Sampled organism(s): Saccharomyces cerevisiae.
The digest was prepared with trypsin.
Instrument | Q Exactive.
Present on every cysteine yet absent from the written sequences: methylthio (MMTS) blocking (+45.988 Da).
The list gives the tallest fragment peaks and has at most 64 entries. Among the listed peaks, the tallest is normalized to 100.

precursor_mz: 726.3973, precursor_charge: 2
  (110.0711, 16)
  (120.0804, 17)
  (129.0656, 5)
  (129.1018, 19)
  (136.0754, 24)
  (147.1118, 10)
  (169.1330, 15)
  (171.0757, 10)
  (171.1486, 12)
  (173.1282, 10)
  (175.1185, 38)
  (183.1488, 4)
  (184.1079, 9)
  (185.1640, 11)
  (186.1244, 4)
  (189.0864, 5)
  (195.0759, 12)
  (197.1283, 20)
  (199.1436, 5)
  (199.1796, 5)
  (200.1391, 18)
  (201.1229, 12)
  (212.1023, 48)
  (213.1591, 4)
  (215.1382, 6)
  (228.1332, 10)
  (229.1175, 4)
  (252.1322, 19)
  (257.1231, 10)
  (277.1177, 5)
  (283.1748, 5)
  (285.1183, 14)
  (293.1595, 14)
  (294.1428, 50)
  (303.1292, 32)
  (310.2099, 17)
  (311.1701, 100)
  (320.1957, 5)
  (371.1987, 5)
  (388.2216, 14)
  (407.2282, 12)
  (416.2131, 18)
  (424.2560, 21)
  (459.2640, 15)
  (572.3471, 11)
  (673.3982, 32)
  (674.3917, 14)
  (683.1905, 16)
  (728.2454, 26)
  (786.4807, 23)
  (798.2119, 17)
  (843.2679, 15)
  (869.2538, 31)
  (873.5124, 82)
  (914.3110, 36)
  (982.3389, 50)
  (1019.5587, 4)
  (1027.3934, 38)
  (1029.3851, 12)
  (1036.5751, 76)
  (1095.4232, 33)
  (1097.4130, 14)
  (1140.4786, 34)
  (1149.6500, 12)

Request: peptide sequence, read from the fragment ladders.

With m/z 726.3973 and charge 2+, the precursor has a neutral mass of 1450.780 Da.

Reading from the C-terminal end, the y series starts at water plus a proton (19.018):
y1 175.1185: +156.1007 = R
y(n) 459.2640: +284.1455 = a gap (could be F + H, or Q + R, in either order)
y(n) 572.3471: +113.0831 = L/I
y(n) 673.3982: +101.0511 = T
y(n) 786.4807: +113.0825 = L/I
y(n) 873.5124: +87.0317 = S
y(n) 1036.5751: +163.0627 = Y
y(n) 1149.6500: +113.0749 = L/I
From the last y ion to the whole peptide (MH+): 302.14 = residues not identified by this step

b ladder, starting at 1.007 for a proton, read from the N-terminus:
b2 189.0864: +188.0791 = a gap (could be G + M, or S + T, in either order)
b3 303.1292: +114.0428 = N
b4 416.2131: +113.0839 = L/I

What the steps support is [gap 188.0791]NLYSLTL[gap 284.1455]R; they leave the rest open. Read L as L or I.

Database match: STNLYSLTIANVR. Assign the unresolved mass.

- ST: calculated 188.080, observed 188.0791
- ANV: calculated 284.148, observed 284.1455
Its calculated mass is 1450.778 Da, and the precursor gives 1450.780.

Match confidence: very high
Peak assignments:
- 136.0754: imm Y
- 171.0757: b2-H2O
- 175.1185: y1
- 189.0864: b2
- 285.1183: b3-H2O
- 303.1292: b3
- 371.1987: y3-NH3
- 416.2131: b4
- 459.2640: y4
- 572.3471: y5
- 673.3982: y6
- 786.4807: y7
- 873.5124: y8
- 1036.5751: y9
- 1149.6500: y10